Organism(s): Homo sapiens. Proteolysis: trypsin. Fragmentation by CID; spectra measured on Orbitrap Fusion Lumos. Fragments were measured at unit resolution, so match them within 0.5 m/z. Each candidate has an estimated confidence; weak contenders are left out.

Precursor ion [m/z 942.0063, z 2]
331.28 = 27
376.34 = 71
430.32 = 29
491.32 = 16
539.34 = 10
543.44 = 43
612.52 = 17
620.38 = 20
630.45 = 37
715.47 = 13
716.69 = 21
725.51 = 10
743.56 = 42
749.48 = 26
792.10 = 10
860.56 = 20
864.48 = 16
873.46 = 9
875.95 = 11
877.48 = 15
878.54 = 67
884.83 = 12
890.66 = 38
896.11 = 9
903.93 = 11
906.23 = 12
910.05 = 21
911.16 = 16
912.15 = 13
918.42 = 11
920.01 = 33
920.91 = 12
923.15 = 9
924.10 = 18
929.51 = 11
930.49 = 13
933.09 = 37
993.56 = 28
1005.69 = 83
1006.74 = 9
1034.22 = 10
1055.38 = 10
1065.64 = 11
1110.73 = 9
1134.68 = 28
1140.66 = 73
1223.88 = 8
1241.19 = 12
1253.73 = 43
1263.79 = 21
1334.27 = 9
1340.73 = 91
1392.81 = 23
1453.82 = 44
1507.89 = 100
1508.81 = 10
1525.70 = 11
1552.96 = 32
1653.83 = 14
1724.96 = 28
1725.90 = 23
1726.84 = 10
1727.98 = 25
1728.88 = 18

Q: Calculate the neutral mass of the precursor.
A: 1881.998 Da, which is the difference m/z − 1.00728 multiplied by 2.

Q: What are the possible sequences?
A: [+229.1629]-TVLSLFDEEEDK[+229.1629], very high, 99%

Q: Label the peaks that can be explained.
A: {"331.28": "b1", "376.34": "y1", "430.32": "b2", "491.32": "y2", "543.44": "b3", "612.52": "b4-H2O", "620.38": "y3", "630.45": "b4", "725.51": "b5-H2O", "743.56": "b5", "749.48": "y4", "860.56": "y5-H2O", "878.54": "y5", "890.66": "b6", "933.09": "parent-H2O++", "993.56": "y6", "1005.69": "b7", "1006.74": "b7 isotope", "1134.68": "b8", "1140.66": "y7", "1253.73": "y8", "1263.79": "b9", "1340.73": "y9", "1392.81": "b10", "1453.82": "y10", "1507.89": "b11", "1508.81": "b11 isotope", "1552.96": "y11"}

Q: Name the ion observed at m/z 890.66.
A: Peak m/z 890.66 -> b6: the first 6 residues (TVLSLF), charge 1+.

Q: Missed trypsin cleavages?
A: None present.

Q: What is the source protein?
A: WASH complex subunit 2A (WASHC2A, Q641Q2), residues 799 to 810; it is shared, with other genes numbering 1.

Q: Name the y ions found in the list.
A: y1, y2, y3, y4, y5, y6, y7, y8, y9, y10 and y11.